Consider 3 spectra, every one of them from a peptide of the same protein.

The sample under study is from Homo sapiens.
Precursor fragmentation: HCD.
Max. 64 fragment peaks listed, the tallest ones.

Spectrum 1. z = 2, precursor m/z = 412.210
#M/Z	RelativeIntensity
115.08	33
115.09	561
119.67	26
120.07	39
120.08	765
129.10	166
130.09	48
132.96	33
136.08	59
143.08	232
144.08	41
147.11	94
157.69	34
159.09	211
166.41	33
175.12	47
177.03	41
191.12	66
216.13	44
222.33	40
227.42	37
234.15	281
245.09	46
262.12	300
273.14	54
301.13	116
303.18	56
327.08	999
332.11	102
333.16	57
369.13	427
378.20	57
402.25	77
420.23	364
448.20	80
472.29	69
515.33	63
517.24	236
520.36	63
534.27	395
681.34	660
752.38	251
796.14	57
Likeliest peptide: AAFNWSK
Certainty: 0.99
Marked peaks: a_2 115.09 | imm(F) 120.08 | y_1-H2O 129.10 | y_1-NH3 130.09 | b_2 143.08 | y_1 147.11 | imm(W) 159.09 | y_2-H2O 216.13 | y_2 234.15 | internal FN 262.12 | internal NW-CO 273.14 | internal NW 301.13 | internal AFN 333.16 | y_3 420.23 | internal FNW 448.20 | y_4-NH3 517.24 | y_4 534.27 | y_5 681.34 | y_6 752.38

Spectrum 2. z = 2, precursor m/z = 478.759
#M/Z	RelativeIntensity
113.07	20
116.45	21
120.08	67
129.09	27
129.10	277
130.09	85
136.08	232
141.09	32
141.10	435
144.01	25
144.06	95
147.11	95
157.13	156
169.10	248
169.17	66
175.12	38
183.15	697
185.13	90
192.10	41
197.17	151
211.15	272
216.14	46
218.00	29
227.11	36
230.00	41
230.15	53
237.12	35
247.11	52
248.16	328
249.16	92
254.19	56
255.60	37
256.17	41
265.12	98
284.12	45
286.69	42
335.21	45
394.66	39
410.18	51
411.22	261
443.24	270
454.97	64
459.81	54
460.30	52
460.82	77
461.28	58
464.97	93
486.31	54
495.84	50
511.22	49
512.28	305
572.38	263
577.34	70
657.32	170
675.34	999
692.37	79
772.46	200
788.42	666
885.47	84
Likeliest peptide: APIYTYTK
Certainty: 0.99
Marked peaks: y_1-H2O 129.10 | y_1-NH3 130.09 | imm(Y) 136.08 | a_2 141.10 | y_1 147.11 | b_2 169.10 | internal PI-CO 183.15 | internal PI 211.15 | y_2-H2O 230.15 | internal YT-CO 237.12 | internal YT-H2O 247.11 | y_2 248.16 | a_3 254.19 | internal YT 265.12 | y_3 411.22 | y_7 2+ 443.24 | y_4 512.28 | y_5-H2O 657.32 | y_5 675.34 | y_6 788.42 | y_7 885.47

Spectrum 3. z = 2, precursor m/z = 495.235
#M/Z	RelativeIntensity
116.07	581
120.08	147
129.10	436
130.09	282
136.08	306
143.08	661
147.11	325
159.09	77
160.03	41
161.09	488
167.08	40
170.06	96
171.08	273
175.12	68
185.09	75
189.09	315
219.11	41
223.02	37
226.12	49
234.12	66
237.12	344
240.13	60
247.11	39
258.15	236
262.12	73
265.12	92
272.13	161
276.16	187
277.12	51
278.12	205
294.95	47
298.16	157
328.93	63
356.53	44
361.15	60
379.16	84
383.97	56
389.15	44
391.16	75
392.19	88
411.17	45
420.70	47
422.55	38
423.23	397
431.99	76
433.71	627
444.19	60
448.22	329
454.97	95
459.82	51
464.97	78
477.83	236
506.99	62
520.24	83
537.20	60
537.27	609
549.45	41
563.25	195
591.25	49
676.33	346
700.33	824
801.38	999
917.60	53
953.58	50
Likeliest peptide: STTYNFEK
Certainty: 0.99
Marked peaks: imm(F) 120.08 | y_1-H2O 129.10 | y_1-NH3 130.09 | imm(Y) 136.08 | y_1 147.11 | a_2 161.09 | b_2-H2O 171.08 | b_2 189.09 | internal NF-CO 234.12 | internal TY-CO 237.12 | internal TY-H2O 247.11 | y_2-H2O 258.15 | internal NF 262.12 | internal TY 265.12 | b_3-H2O 272.13 | y_2 276.16 | internal FE 277.12 | internal YN 278.12 | internal TYN-H2O 361.15 | internal TYN 379.16 | internal NFE 391.16 | y_6-H2O 2+ 392.19 | y_3 423.23 | y_4-NH3 520.24 | y_4 537.27 | y_5 700.33 | y_6 801.38

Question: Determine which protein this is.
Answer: 72 kDa type IV collagenase (MMP2, P08253).

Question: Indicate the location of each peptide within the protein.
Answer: STTYNFEK (260-267), APIYTYTK (422-429), AAFNWSK (570-576).

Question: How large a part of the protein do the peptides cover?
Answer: 3% (23 of 660 residues).